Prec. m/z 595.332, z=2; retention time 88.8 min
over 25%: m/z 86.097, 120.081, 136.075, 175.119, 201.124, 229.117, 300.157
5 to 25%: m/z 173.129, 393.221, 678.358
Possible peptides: {"VEALVGLDAFR": "very strong, 99%"}
Chemical formula: C54H88N14O16
Calculated monoisotopic mass: 1188.6503 Da
Share of listed intensity explained: 86%
Backbone bonds with an ion: 5 of 10
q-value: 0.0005
Measured neutral mass: 1188.649 Da
Stretches of unproven order: V1-E2, L4-V5, G6-D8, A9-F10
Fragment ions:
* 86.097 = immonium L/I
* 120.081 = immonium F
* 175.119 = y1
* 201.124 = a2
* 229.117 = b2
* 300.157 = b3
* 393.221 = y3
* 678.358 = y6

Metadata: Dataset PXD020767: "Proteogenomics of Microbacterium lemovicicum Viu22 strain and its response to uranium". Material from Microbacterium sp. LEw-1055 was analysed. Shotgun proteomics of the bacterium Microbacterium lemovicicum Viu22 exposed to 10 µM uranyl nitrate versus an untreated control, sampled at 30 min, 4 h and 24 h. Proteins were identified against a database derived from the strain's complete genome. Sample details: strain: Viu22. The peptides result from digestion with trypsin. Spectrometer: Q Exactive HF.